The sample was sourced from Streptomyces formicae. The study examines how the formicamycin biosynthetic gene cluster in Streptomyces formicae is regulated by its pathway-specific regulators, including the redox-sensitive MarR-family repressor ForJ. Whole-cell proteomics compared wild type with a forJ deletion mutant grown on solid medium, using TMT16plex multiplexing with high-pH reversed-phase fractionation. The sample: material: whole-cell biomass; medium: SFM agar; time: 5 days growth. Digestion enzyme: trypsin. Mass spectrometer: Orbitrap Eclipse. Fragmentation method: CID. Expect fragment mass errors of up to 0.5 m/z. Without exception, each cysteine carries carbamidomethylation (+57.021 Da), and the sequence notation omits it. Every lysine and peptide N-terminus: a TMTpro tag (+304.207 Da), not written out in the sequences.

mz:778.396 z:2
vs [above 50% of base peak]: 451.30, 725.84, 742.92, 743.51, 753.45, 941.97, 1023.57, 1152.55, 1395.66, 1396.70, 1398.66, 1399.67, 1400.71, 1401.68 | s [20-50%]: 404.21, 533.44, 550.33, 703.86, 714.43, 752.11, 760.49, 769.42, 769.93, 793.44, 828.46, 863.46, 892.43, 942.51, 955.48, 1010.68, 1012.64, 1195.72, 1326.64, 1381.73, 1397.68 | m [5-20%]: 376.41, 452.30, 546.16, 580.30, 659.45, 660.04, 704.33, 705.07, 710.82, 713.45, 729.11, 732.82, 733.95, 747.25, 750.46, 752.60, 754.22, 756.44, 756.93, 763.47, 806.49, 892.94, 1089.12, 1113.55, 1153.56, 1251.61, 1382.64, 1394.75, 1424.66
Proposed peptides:
  VEGCLFGQGER	confident
PTMs: only the fixed ones | Formula: C60[13C]7H107N17[15N]2O21S | Calculated mass: 1554.7785 Da | Explained intensity: 21% | Backbone bonds with an ion: 7 of 10 | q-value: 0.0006 | Source protein: 2-isopropylmalate synthase (leuA, A0A291Q7F8) | Location: 276-286 | Species: Streptomyces formicae | Observed mass: 1554.777 Da | Order not shown by the fragments: G3-C4, G7-Q8, G9-E10
Fragment assignments: 376.41 (a1) | 533.44 (b2) | 750.46 (b4) | 769.42 (precursor-H2O++) | 806.49 (y7) | 863.46 (b5) | 1010.68 (b6) | 1023.57 (y9) | 1152.55 (y10) | 1153.56 (y10 isotope) | 1195.72 (b8) | 1381.73 (b10) | 1382.64 (b10 isotope)